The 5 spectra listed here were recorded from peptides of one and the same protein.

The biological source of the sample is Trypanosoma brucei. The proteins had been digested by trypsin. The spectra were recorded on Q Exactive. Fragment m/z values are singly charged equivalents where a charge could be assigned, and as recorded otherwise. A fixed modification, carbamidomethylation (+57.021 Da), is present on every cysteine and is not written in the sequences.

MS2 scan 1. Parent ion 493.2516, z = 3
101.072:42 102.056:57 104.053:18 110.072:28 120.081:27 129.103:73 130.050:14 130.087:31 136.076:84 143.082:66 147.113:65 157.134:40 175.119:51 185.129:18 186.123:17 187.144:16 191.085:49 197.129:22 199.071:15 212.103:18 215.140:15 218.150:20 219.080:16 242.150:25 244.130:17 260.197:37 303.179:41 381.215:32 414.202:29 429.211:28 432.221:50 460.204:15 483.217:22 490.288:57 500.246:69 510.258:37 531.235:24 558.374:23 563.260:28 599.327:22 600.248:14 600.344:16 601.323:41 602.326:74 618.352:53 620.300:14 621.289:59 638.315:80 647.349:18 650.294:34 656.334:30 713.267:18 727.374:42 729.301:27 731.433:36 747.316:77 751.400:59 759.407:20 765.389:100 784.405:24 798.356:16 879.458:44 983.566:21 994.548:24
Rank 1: KDSEASEIQTELK [99%]
Matched peaks:
101.072 → immonium Q
102.056 → immonium E
129.103 → y1-H2O
130.087 → y1-NH3
147.113 → y1
244.130 → b2
260.197 → y2
460.204 → b4
490.288 → y4
601.323 → y5-NH3
618.352 → y5
729.301 → b7-H2O
731.433 → y6
747.316 → b7

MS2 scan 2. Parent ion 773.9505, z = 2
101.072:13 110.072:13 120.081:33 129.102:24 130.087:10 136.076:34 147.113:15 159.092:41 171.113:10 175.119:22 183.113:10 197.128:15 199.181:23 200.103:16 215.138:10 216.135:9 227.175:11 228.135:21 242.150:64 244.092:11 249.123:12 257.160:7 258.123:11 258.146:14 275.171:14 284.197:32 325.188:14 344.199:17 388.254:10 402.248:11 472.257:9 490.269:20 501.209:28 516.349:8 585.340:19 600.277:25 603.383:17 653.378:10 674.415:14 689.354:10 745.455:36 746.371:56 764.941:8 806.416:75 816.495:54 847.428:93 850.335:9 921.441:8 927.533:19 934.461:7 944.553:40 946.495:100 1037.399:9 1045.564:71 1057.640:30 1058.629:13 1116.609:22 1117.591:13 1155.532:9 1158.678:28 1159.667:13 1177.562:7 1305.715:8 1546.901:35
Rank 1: GALFTLQAAASKIQK [99%]
Matched peaks:
101.072 → a2
120.081 → immonium F
129.102 → y1-H2O
130.087 → y1-NH3
147.113 → y1
242.150 → b3
257.160 → y2-H2O
258.146 → y2-NH3
275.171 → y2
388.254 → y3
472.257 → b5-H2O
490.269 → b5
516.349 → y4
585.340 → b6-H2O
603.383 → y5
653.378 → y12²⁺
674.415 → y6
745.455 → y7
764.941 → precursor-H2O²⁺
816.495 → y8
927.533 → y9-NH3
944.553 → y9
1057.640 → y10
1158.678 → y11
1159.667 → b12
1546.901 → precursor

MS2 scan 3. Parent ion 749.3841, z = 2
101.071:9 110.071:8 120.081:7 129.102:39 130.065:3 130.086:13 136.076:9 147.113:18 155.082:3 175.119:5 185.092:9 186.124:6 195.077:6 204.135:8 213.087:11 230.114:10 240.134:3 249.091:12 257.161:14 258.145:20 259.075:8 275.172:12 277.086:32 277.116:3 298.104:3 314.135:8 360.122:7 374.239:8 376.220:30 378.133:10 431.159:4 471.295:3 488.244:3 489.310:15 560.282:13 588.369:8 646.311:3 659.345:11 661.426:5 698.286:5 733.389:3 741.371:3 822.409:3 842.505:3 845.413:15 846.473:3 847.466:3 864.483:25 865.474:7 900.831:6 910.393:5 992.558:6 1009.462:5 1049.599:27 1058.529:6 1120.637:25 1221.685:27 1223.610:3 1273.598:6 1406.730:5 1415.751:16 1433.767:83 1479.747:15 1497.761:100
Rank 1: M[Oxidation]ETAGKFEVLTQK [99%]
Matched peaks:
101.071 → immonium Q
120.081 → immonium F
129.102 → y1-H2O
130.086 → y1-NH3
147.113 → y1
186.124 → GK internal
213.087 → b2-CH4SO
230.114 → TQ internal
249.091 → a2
257.161 → y2-H2O
258.145 → y2-NH3
259.075 → b2-H2O
275.172 → y2
277.086 → b2
277.116 → FE internal
314.135 → b3-CH4SO
360.122 → b3-H2O
376.220 → y3
378.133 → b3
431.159 → b4-H2O
471.295 → y4-H2O
489.310 → y4
588.369 → y5
846.473 → y7-H2O
847.466 → y7-NH3
864.483 → y7
910.393 → b8
1009.462 → b9
1049.599 → y9
1120.637 → y10
1221.685 → y11
1223.610 → b11
1497.761 → precursor

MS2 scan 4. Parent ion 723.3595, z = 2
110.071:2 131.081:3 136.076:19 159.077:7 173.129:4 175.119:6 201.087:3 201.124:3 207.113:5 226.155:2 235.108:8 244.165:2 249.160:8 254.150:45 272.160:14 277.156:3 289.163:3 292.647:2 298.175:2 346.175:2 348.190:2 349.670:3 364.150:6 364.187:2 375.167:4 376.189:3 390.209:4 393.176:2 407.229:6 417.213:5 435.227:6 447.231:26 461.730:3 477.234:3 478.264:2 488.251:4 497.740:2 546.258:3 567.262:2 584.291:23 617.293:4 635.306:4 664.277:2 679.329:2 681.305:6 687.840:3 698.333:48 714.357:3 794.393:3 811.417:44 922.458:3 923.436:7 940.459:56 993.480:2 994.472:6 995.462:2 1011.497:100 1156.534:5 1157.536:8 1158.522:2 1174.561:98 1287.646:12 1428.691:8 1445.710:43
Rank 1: ASIYAEINHGTNR [99%]
Matched peaks:
110.071 → immonium H
131.081 → a2
136.076 → immonium Y
159.077 → b2
173.129 → SI-CO internal
175.119 → y1
201.087 → AE internal
201.124 → SI internal
207.113 → YA-CO internal
235.108 → YA internal
244.165 → a3
249.160 → IY-CO internal
254.150 → b3-H2O
272.160 → b3
277.156 → IY internal
289.163 → y2
346.175 → SIY-H2O internal
348.190 → IYA internal
349.670 → y6²⁺
364.150 → YAE internal
364.187 → SIY internal
390.209 → y3
407.229 → a4
417.213 → b4-H2O
435.227 → b4
447.231 → y4
461.730 → y8-H2O²⁺
477.234 → IYAE internal
488.251 → b5-H2O
497.740 → y9-NH3²⁺
567.262 → y5-NH3
584.291 → y5
617.293 → b6-H2O
635.306 → b6
679.329 → y12-NH3²⁺
681.305 → y6-NH3
687.840 → y12²⁺
698.333 → y6
714.357 → precursor-H2O²⁺
794.393 → y7-NH3
811.417 → y7
923.436 → y8-NH3
940.459 → y8
993.480 → y9-H2O
994.472 → y9-NH3
1011.497 → y9
1174.561 → y10
1287.646 → y11
1445.710 → precursor

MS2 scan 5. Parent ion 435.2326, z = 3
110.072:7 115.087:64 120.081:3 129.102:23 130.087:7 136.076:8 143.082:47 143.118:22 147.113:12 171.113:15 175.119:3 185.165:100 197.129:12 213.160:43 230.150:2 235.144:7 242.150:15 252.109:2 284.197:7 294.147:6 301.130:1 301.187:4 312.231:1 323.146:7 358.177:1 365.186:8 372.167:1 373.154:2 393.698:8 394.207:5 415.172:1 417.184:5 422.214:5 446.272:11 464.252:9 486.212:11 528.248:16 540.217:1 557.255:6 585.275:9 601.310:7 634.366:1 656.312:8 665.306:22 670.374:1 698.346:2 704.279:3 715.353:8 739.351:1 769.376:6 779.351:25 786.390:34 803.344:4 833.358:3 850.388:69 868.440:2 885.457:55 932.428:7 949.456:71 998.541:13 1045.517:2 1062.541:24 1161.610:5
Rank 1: AAVIVANHYAM[Oxidation]K [99%]
Matched peaks:
110.072 → immonium H
115.087 → a2
129.102 → y1-H2O
130.087 → y1-NH3
136.076 → immonium Y
143.082 → b2
143.118 → AV-CO internal
147.113 → y1
171.113 → AV internal
185.165 → VI-CO internal
213.160 → VI internal
230.150 → y2-CH4SO
242.150 → b3
252.109 → NH internal
284.197 → AVI internal
294.147 → y2
301.130 → HY internal
301.187 → y3-CH4SO
312.231 → VIV internal
323.146 → ANH internal
365.186 → y3
372.167 → HYA internal
415.172 → NHY internal
417.184 → y7-NH3²⁺
422.214 → VANH internal
464.252 → y4-CH4SO
486.212 → ANHY internal
528.248 → y4
601.310 → y5-CH4SO
665.306 → y5
715.353 → y6-CH4SO
779.351 → y6
786.390 → y7-CH4SO
833.358 → y7-NH3
850.388 → y7
885.457 → y8-CH4SO
932.428 → y8-NH3
949.456 → y8
998.541 → y9-CH4SO
1045.517 → y9-NH3
1062.541 → y9
1161.610 → y10

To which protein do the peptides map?
Variant surface glycoprotein MITAT 1.2 (P26332).

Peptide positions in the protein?
GALFTLQAAASKIQK (53-67), ASIYAEINHGTNR (75-87), AAVIVANHYAMK (90-101), KDSEASEIQTELK (312-324), METAGKFEVLTQK (378-390).

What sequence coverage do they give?
66 out of 476 residues (14%).